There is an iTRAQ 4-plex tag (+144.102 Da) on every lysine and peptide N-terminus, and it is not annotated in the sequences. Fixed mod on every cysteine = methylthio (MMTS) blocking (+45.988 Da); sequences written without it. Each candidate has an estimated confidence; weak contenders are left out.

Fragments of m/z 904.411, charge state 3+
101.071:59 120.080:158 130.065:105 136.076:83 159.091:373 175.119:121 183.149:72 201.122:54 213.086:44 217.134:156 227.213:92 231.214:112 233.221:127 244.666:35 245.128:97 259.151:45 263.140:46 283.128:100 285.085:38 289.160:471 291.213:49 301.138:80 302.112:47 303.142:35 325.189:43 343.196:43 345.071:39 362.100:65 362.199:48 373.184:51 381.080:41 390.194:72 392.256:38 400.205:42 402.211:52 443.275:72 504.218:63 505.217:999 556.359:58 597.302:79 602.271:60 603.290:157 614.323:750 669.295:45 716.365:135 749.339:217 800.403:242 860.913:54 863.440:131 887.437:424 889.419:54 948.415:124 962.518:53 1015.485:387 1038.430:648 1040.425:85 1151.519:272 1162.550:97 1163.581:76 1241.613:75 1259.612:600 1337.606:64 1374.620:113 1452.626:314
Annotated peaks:
  120.080 imm. F
  159.091 imm. W
  175.119 y1
  213.086 internal DP
  217.134 internal PF-CO
  245.128 internal PF
  259.151 b2
  289.160 y3
  302.112 internal WD
  362.199 a3
  373.184 internal PFGA
  390.194 b3
  505.217 b4
  597.302 y6-NH3
  602.271 b5
  614.323 y6
  749.339 b6
  800.403 y7
  887.437 y8
  1015.485 y10
  1038.430 b9
  1151.519 b10
  1162.550 y11
  1241.613 y12-H2O
  1259.612 y12
  1337.606 b11
  1374.620 y13
  1452.626 b12
Match: GGMDPFSSDLWDPFGASWPLDGGR
Estimated probability: 0.90
Molecular formula: C120[13C]3H171N30[15N]O37S
Theoretical neutral mass: 2710.2244 Da
Bond coverage: 16 of 23
Protein match: SHSP domain-containing protein (TRITD_7Bv1G037370, A0A9R0ZWE9)
Organism: Triticum turgidum
Measured neutral mass: 2710.211 Da
Order not fixed by the main ion series: G1-G2, S7-D9, G15-A16, P19-D21

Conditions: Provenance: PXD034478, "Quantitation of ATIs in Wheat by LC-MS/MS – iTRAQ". The study covers Triticum aestivum and Triticum turgidum subsp. durum. Conditions of this sample: material: wholemeal flour (grain); extract: total extractable protein (50% 1-propanol, Tris-HCl, DTT), tryptic peptides; itraq mix: control cultivar (114, 116) and ATI-silenced line (115, 117). Proteolysis was carried out with trypsin. Source instrument: Q Exactive HF.